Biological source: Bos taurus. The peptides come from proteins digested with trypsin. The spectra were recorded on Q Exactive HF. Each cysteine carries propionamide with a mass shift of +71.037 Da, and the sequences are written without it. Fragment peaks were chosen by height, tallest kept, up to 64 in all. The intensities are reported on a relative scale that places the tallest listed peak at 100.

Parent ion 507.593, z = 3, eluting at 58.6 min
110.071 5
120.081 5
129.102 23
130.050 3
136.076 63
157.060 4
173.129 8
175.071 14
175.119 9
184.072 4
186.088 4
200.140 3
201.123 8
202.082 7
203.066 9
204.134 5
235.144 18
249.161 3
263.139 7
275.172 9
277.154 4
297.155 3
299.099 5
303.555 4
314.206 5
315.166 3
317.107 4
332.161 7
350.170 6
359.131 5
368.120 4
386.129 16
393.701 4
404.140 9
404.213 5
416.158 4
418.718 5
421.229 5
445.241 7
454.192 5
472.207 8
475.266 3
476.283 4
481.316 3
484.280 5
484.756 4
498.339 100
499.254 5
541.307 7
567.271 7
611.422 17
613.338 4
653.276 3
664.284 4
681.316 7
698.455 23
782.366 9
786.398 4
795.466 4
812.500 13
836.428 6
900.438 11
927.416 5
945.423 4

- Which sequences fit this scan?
  YVSLIYTNYEAGK [99%]

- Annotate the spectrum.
  y1-H2O (129.102); immonium Y (136.076); y2 (204.134); a2 (235.144); b2 (263.139); y3 (275.172); internal-SLI (314.206); b3-H2O (332.161); b3 (350.170); y4 (404.213); b4-H2O (445.241); y5 (567.271); y6-NH3 (664.284); y6 (681.316); y7 (782.366); y8-H2O (927.416); y8 (945.423)
Probable co-eluting peptide: DSNSLPLLR/2 at m/z 507.78, with y1 (175.119); b2 (203.066); b3 (317.107); b4 (404.140); y4 (498.339); y5 (611.422); y6 (698.455); y7 (812.500)